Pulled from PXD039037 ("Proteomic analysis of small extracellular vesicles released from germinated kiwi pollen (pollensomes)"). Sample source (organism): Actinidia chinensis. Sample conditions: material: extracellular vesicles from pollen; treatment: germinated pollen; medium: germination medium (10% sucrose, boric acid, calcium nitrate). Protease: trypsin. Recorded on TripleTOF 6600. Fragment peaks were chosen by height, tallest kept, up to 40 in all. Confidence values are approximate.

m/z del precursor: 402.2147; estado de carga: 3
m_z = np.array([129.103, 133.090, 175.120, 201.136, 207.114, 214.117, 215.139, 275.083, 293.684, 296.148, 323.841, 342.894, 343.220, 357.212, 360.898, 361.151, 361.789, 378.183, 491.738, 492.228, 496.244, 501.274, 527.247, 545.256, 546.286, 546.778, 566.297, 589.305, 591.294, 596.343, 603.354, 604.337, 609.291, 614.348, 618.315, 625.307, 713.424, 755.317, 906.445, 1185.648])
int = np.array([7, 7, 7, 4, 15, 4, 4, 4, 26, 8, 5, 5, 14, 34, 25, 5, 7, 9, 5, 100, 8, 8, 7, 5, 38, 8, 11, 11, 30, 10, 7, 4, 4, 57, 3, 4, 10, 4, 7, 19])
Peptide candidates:
1. LGKDSLVNC[Carbamidomethyl]AK, probability 0.99
Elemental formula: C50H89N15O17S | Monoisotopic mass: 1203.6282 Da | Precursor error: -4.9 ppm | Share of listed intensity explained: 59% | Bond coverage: 6 of 10 | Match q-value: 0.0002 | Order not fixed by the main ion series: G2-K3, D4-S5, C9-K11
What each peak is: 378.183 = y(3); 492.228 = y(4); 591.294 = y(5); 296.148 = y(5)++; 906.445 = y(8); 546.286 = y(10)++; 501.274 = b(5); 614.348 = b(6); 713.424 = b(7); 357.212 = b(7)++; 129.103 = y(1)-H2O; 361.151 = y(3)-NH3; 596.343 = b(6)-H2O; 275.083 = NC[Carbamidomethyl] internal